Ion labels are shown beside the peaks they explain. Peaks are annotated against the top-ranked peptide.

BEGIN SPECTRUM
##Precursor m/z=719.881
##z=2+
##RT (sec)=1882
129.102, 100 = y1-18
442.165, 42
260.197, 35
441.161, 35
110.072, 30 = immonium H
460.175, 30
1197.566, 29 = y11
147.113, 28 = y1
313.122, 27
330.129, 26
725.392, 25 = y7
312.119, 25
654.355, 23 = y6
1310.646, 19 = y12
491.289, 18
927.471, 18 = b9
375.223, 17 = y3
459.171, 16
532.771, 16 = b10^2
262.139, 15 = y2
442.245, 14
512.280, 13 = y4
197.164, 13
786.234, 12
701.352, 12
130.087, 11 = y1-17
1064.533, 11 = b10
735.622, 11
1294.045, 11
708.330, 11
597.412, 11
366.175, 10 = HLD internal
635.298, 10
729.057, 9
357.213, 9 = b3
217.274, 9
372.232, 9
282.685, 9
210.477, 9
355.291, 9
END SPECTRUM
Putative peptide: KLDEEVAAAHLDK (99%)
PTMs: none | Elemental formula: C62H103N17O22 | Backbone bonds with an ion: 9 of 12 | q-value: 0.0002 | Protein match: adenosylhomocysteinase (AHCY, A0A671US62) | Residues whose order the peaks leave open: E4-V6

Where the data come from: Sampled organism(s): Sparus aurata. Conditions of this sample: material: liver; trial: net handling; time: 45 days. Protein cleavage by trypsin. Mass spectrometer used: Q Exactive.